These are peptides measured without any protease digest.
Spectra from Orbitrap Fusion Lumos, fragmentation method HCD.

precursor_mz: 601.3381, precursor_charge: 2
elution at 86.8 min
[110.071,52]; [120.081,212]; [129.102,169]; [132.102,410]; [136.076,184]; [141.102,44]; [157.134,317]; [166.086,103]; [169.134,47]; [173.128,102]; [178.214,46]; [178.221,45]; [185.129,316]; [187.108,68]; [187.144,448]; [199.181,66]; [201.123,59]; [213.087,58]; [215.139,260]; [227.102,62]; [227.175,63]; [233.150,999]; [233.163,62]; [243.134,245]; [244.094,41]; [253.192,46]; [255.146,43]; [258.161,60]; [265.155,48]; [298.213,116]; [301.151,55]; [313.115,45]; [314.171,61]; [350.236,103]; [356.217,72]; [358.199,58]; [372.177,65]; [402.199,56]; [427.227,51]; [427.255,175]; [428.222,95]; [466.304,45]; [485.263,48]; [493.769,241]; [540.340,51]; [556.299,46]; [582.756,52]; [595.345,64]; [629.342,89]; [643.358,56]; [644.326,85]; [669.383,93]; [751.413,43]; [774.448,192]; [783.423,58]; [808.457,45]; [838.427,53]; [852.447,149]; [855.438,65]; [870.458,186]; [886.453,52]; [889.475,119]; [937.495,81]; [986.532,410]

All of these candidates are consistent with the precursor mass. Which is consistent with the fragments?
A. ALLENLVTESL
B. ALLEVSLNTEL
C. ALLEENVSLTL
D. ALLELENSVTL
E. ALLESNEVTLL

D, ALLELENSVTL.

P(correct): 0.99
Identified fragments: 132.102 y1 +L, 233.150 y2 +T, 185.129 b2 +AL, 298.213 b3 +L, 427.255 b4 +E, 540.340 b5 +L, 669.383 b6 +E, 783.423 b7 +N, 870.458 b8 +S, 215.139 y2-H2O, 644.326 y6-H2O, 886.453 y8-H2O, 852.447 b8-H2O, 157.134 a2, 173.128 internal-VT-CO, 187.108 internal-SV, 199.181 internal-LL-CO, 201.123 internal-VT, 227.175 internal-LL, 243.134 internal-LE, 244.094 internal-EN, 301.151 internal-NSV, 356.217 internal-LLE, 372.177 internal-ELE, 402.199 internal-NSVT, 485.263 internal-LELE